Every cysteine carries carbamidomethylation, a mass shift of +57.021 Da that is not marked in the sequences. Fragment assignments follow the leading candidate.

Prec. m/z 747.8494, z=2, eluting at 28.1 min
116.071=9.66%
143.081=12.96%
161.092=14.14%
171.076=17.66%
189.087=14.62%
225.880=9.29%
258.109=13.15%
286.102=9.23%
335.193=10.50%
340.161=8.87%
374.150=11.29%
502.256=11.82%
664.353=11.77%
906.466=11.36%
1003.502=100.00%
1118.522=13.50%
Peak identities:
| m/z | ion |
|---|---|
| 335.193 | y3 +STK |
| 664.353 | y6 +TLD |
| 906.466 | y8 +NQ |
| 1003.502 | y9 +P |
| 502.256 | y9²⁺ |
| 1118.522 | y10 +D |
| 189.087 | b2 +TS |
| 171.076 | b2-H2O |
| 258.109 | b3-H2O |
| 161.092 | a2 |
| 340.161 | internal PNQ |
Assignment: TSSTDPNQTLDSTK
Reliability: good
Modifications: none
Molecular formula: C59H99N17O28
Precursor mass error: -0.2 ppm
Share of listed intensity explained: 81%
Measured neutral mass: 1493.684 Da
Order not shown by the fragments: T1-S2, S3-T4, N7-Q8, T9-D11, S12-K14

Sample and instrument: organism=Solanum lycopersicum. Sample conditions: strain: Micro-Tom; material: stamens from 10 mm floral buds. Digestion was done with trypsin. These spectra were measured on Q Exactive.